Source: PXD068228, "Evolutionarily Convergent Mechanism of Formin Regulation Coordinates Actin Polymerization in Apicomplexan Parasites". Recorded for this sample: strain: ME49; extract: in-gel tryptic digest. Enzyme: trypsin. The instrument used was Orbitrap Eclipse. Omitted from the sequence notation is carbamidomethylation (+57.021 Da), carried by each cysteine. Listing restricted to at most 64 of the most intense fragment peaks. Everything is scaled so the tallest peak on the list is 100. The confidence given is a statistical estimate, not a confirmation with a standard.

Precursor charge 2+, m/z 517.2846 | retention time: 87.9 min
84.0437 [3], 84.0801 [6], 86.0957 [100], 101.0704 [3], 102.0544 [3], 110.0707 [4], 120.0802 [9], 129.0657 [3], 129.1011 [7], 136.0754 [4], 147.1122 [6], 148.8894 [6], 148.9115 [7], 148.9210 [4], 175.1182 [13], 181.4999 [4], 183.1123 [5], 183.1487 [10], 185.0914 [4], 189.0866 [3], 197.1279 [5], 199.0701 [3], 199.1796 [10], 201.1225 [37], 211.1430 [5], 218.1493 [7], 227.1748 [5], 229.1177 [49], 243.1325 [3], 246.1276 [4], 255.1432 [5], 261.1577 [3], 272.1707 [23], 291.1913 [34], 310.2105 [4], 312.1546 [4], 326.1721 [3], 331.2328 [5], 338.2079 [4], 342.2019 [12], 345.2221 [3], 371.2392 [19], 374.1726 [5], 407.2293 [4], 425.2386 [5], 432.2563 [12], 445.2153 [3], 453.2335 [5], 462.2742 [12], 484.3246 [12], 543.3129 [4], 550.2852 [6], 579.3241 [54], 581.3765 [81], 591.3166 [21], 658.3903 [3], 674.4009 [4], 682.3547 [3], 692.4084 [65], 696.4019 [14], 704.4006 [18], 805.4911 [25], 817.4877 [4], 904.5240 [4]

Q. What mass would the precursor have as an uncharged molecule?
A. Result 1032.555 Da; calc: (m/z − 1.00728) × 2.

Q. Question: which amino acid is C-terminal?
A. K (lysine).

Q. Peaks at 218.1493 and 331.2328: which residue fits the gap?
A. A residue mass of 113.0841, that of leucine or isoleucine (L/I), matches the observed gap of 113.0835.

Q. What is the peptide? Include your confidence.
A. ESLLEMLAK 0.99

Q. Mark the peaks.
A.
147.1122 → y1
218.1493 → y2
331.2328 → y3
462.2742 → y4
591.3166 → y5
704.4006 → y6
817.4877 → y7
904.5240 → y8
129.1011 → y1-H2O
201.1225 → y2-NH3
199.0701 → b2-H2O
312.1546 → b3-H2O
425.2386 → b4-H2O
102.0544 → a1
189.0866 → a2
374.1726 → internal LEM
84.0437 → imm E-H2O
84.0801 → imm K-NH3
86.0957 → imm L/I

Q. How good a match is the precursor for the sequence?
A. Theoretical m/z = 517.2835, thus error = +2.0 ppm.